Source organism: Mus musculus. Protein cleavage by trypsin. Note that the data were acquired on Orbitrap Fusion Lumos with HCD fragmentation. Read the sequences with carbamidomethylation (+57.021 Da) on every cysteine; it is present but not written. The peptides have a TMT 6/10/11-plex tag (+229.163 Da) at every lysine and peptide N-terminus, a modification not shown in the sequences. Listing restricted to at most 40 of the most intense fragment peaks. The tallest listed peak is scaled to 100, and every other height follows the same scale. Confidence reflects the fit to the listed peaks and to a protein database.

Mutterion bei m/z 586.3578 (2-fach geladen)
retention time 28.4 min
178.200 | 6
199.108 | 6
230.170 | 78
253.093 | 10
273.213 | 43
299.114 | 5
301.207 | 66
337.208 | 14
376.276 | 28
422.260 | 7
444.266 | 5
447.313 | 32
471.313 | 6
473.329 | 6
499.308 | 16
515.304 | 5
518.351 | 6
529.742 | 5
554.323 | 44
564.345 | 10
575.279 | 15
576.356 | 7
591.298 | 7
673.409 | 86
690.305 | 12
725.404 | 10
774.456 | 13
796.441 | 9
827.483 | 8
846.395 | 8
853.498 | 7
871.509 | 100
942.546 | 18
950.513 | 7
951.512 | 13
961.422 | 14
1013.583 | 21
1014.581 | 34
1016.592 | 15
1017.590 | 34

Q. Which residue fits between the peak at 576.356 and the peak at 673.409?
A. Observed 97.053, residue mass 97.053, matched to proline (P).

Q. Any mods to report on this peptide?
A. No, none.

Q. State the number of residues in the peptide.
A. 7 residues in total.

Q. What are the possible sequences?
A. APTPEAK
How sure: high

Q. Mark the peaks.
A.
376.28  y1
447.31  y2
576.36  y3
673.41  y4
337.21  y4^2
774.46  y5
871.51  y6
301.21  b1
499.31  b3
725.40  b5
796.44  b6
853.50  y6-18
273.21  a1
471.31  a3
199.11  int(PT)
230.17  tag ion